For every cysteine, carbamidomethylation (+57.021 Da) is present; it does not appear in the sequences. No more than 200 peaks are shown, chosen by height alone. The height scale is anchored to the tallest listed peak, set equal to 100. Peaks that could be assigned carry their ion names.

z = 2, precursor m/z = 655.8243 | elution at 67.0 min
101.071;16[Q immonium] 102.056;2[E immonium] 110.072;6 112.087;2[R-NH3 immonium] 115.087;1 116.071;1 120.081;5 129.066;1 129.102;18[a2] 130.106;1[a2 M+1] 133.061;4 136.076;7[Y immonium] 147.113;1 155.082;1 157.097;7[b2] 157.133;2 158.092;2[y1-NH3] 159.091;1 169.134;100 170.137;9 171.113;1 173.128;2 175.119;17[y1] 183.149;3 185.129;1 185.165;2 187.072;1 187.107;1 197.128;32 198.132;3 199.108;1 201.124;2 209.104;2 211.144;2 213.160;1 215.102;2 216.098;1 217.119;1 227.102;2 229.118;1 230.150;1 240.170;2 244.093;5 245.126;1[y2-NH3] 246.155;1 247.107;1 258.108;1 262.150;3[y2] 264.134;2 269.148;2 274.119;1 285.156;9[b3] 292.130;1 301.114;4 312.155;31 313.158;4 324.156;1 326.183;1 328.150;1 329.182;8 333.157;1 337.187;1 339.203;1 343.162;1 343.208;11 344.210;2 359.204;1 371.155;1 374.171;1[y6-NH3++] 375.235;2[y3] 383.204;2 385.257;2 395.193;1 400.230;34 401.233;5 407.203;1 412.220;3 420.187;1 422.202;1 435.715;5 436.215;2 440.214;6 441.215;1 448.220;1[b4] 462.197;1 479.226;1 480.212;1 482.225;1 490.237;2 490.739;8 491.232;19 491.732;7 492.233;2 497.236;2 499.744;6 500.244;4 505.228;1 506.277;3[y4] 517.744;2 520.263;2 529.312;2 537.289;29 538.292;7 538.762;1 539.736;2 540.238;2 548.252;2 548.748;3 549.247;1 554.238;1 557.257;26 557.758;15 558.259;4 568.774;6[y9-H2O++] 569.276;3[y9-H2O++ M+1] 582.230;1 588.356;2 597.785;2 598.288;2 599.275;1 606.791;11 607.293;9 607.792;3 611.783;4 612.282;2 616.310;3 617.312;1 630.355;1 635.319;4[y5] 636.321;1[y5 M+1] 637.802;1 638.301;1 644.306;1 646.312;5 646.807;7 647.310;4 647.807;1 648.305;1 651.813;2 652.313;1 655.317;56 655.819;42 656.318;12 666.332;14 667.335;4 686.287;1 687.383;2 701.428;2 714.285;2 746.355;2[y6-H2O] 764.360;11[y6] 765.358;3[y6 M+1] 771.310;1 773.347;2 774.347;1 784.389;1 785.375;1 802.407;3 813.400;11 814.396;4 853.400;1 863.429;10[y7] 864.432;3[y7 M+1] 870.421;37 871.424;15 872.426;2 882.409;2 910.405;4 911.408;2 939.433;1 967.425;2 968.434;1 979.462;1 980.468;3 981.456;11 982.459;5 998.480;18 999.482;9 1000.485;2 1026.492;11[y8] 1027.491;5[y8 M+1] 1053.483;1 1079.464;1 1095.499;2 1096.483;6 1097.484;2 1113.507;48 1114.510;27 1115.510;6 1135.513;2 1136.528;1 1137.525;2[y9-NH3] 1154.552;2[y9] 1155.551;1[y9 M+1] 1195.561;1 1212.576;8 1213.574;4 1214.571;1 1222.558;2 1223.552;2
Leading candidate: GVQYVEEMLSR
Match confidence: 99%
PTMs: none
Calculated mass: 1309.6336 Da
Precursor mass error: +0.3 ppm
Source protein: Uncharacterized protein (MXAN_5798, Q1D088)
Location: 364-374
Protein's organism: Myxococcus xanthus
Stretches of unproven order: G1-V2

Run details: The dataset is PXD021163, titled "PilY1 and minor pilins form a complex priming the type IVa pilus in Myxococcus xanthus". The sample is from Myxococcus xanthus DK 1622. The protein sample was treated with trypsin for digestion. Instrument used: Q Exactive.